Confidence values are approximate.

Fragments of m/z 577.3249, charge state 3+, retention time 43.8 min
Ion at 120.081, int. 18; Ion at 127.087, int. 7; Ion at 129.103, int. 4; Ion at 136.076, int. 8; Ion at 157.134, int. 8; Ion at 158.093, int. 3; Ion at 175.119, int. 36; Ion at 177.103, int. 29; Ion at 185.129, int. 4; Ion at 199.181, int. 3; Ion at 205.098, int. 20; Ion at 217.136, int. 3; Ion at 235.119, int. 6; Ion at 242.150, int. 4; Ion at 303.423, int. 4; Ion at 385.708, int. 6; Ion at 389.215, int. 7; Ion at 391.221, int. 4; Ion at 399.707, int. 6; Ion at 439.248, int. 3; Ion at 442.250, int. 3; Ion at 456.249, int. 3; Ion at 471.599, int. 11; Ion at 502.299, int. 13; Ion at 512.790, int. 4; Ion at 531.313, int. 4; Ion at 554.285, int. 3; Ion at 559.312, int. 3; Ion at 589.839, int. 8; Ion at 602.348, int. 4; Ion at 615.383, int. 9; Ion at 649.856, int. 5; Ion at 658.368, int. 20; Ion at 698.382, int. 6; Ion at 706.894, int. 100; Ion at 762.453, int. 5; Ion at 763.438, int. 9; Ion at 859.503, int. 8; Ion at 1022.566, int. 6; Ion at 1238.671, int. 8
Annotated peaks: 175.119: y1, 389.215: y3, 502.299: y4, 615.383: y5, 762.453: y6, 859.503: y7, 1022.566: y8, 589.839: y9++, 658.368: y10++, 706.894: y11++, 471.599: y11+++, 763.438: y12++, 205.098: b2, 158.093: y1-NH3, 649.856: y10-NH3++, 698.382: y11-NH3++, 177.103: a2, 235.119: internal PH, 391.221: internal PHR, 554.285: internal PHRY, 120.081: F immonium, 136.076: Y immonium
Proposed peptide: GFLPHRYPFLLVDR
Match probability: 99%
Error: +3.7 ppm; Source protein: 3-hydroxyacyl-[acyl-carrier-protein] dehydratase FabZ (fabZ, A0A0S4KXY4); Protein's organism: Candidatus Nitrospira; Observed mass: 1728.953 Da; Cleavage: one end was not made by the enzyme; Residues the ladder does not order: G1-F2, V12-D13

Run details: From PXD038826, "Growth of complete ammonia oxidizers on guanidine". Taxon: Candidatus Nitrospira inopinata. The peptides come from proteins digested with trypsin. Peptides were fragmented with HCD and the spectra were recorded on Q Exactive HF.